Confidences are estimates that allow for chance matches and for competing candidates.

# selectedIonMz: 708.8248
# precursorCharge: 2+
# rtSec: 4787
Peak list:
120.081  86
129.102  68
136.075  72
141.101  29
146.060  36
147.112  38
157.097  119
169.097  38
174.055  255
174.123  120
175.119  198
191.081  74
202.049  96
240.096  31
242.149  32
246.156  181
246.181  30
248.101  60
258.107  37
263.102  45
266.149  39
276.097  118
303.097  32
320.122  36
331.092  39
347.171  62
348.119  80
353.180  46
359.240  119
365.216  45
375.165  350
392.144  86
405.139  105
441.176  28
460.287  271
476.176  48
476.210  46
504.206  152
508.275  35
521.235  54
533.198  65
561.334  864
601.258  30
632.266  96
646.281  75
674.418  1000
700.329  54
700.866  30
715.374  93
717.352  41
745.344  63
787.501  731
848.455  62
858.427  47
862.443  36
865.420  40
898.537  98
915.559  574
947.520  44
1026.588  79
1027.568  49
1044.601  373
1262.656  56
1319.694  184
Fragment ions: {"y1": 175.119, "y7": 715.374, "y8": 862.443, "b2": 263.102, "b3": 392.144, "immonium F": 120.081, "immonium Y": 136.075}
Proposed peptide: (ac)-YGEYFPGTGDLR, 0.40 / other, 0.60

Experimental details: Source species: Mus musculus. Experimental condition: strain: C57BL/6; material: jejunum enterocytes. The digest was prepared with trypsin. Fragment ions were generated by HCD.